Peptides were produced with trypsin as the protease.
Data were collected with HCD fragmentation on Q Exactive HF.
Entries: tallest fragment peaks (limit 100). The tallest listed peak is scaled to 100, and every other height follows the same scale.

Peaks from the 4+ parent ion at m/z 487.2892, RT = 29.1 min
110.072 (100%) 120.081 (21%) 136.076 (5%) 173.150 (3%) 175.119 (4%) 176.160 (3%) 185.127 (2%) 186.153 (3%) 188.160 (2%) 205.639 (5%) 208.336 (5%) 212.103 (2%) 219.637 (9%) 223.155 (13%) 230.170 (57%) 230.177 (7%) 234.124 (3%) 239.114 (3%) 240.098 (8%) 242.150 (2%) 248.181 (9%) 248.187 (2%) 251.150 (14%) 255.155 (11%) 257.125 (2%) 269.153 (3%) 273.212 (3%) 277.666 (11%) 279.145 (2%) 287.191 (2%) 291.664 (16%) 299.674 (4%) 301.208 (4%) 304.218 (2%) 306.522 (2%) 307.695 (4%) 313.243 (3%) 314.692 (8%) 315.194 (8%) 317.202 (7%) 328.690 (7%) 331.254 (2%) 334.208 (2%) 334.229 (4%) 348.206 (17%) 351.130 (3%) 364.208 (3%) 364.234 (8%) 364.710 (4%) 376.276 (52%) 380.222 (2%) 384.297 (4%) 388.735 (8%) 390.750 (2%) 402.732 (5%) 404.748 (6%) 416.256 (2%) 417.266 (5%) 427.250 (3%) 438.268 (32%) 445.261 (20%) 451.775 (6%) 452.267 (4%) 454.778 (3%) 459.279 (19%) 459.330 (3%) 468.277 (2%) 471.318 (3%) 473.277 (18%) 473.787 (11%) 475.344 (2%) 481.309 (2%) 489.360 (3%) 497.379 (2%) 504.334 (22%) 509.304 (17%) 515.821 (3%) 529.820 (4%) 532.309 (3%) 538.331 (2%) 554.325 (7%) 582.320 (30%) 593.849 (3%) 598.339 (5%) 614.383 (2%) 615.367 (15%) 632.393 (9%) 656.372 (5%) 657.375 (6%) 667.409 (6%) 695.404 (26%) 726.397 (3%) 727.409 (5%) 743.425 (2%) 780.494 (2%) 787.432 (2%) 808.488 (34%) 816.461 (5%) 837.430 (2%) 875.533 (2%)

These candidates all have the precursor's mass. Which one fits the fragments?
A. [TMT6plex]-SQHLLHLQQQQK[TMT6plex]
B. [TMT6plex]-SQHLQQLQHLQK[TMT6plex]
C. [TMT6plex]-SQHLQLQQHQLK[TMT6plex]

[TMT6plex]-SQHLLHLQQQQK[TMT6plex], labeled A.

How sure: 99%
Matched peaks: immonium H at 110.072, internal-HL-CO at 223.155, tag ion at 230.170, internal-LQ at 242.150, internal-HL at 251.150, internal-QQ at 257.125, b3++ at 291.664, b1 at 317.202, b4++ at 348.206, internal-HLL at 364.234, y1 at 376.276, y7+++ at 380.222, b5++ at 404.748, a2 at 417.266, b2-H2O at 427.250, b2 at 445.261, b6++ at 473.277, y2 at 504.334, b7++ at 529.820, a3 at 554.325, b3 at 582.320, b8++ at 593.849, y3-H2O at 614.383, y3-NH3 at 615.367, y3 at 632.393, a4 at 667.409, b4 at 695.404, y4-NH3 at 743.425, a5 at 780.494, b5 at 808.488